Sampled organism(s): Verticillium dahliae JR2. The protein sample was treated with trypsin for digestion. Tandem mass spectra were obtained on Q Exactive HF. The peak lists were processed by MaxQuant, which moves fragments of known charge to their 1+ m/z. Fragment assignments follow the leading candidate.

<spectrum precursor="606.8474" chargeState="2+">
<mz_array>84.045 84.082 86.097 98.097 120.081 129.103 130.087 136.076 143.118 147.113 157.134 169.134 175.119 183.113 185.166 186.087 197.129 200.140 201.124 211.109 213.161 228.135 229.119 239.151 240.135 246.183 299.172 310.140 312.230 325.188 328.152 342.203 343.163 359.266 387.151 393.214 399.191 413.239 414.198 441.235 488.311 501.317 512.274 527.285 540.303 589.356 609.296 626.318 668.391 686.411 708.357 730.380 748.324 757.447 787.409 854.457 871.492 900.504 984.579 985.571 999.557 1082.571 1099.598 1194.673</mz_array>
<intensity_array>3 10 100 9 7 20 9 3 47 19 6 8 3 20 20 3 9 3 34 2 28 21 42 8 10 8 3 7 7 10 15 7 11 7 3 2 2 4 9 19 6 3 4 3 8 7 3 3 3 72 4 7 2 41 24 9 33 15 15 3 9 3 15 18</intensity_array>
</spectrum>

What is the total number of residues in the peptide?
A total of 11 residues.

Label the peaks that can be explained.
147.113 y1; 246.183 y2; 359.266 y3; 488.311 y4; 589.356 y5; 686.411 y6; 757.447 y7; 871.492 y8; 984.579 y9; 1099.598 y10; 229.119 b2; 342.203 b3; 527.285 b5; 129.103 y1-H2O; 130.087 y1-NH3; 854.457 y8-NH3; 1082.571 y10-NH3; 211.109 b2-H2O; 708.357 b7-NH3; 201.124 a2; 185.166 internal IV-CO; 186.087 internal NA; 200.140 internal LN-CO; 213.161 internal IV; 228.135 internal LN; 299.172 internal LNA; 310.140 internal PTE-H2O; 328.152 internal PTE; 343.163 internal DLN; 399.191 internal APTE; 414.198 internal DLNA; 441.235 internal PTEI; 540.303 internal PTEIV; 84.045 imm(E-H2O); 84.082 imm(K-NH3); 86.097 imm(L/I)

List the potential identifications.
* IDLNAPTEIVK, probability 0.99